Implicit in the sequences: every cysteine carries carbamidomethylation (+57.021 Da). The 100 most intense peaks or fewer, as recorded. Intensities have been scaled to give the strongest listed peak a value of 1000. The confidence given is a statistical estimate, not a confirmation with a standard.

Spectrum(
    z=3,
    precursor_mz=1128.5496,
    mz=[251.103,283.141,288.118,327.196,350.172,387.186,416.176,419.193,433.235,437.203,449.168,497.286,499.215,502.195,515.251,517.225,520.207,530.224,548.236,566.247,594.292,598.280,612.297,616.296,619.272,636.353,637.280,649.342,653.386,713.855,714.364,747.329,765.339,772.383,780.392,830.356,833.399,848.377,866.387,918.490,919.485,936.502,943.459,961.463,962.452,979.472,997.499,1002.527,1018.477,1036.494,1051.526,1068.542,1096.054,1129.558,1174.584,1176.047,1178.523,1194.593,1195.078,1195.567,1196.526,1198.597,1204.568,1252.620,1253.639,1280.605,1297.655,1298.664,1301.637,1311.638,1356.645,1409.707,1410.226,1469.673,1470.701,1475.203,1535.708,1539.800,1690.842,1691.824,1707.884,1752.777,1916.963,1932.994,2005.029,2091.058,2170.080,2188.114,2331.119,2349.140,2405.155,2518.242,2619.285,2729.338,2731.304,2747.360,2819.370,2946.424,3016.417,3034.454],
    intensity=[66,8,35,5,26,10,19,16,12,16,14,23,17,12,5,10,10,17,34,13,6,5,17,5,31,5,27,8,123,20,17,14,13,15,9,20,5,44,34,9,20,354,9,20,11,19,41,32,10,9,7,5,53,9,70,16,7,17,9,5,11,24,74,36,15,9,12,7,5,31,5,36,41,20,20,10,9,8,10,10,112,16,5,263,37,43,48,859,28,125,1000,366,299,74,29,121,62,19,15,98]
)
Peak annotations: y4 (497.286); y5 (653.386); y5++ (327.196); y7++ (433.235); y8 (936.502); y9 (1051.526); y10 (1198.597); y11 (1297.655); y11++ (649.342); y12++ (713.855); y13 (1539.800); y15 (1707.884); y16++ (918.490); y17 (1932.994); y18++ (1002.527); y19 (2091.058); y20 (2188.114); y21++ (1174.584); y22 (2405.155); y23 (2518.242); y24 (2619.285); y25 (2747.360); y26++ (1409.707); y28 (3034.454); b2 (251.103); b3 (350.172); b4 (437.203); b5 (566.247); b6 (637.280); b7 (765.339); b8 (866.387); b9 (979.472); b10 (1036.494); b11 (1196.526); y5-NH3 (636.353); y8-NH3 (919.485); y15-NH3 (1690.842); y20-H2O (2170.080); y21-NH3 (2331.119); y22-NH3++ (1194.593); y24-NH3++ (1301.637); y25-H2O (2729.338); y28-H2O (3016.417); b4-H2O (419.193); b5-H2O (548.236); b6-H2O (619.272); b7-H2O (747.329); b8-H2O (848.377); b9-H2O (961.463); b9-NH3 (962.452); b10-H2O (1018.477); b11-H2O (1178.523); SEA internal (288.118); VSEA internal (387.186); SEAQ internal (416.176); y11 M+1 (1298.664)
Best candidate: SYVSEAQTLGCPSAPQPAIEVFDAPDRPQPR [very high, 99%]
Observed mass: 3382.627 Da

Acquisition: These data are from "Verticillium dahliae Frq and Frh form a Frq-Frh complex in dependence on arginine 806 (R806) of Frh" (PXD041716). The sample was obtained from Verticillium dahliae JR2. Sample details: strain: JR2; material: mycelium; medium: simulated xylem medium; time: 2 days; extract: GFP pull-down eluate. Cleavage enzyme: trypsin. MS instrument: Q Exactive HF. Where isotope peaks gave a fragment's charge, it was converted to its singly charged m/z.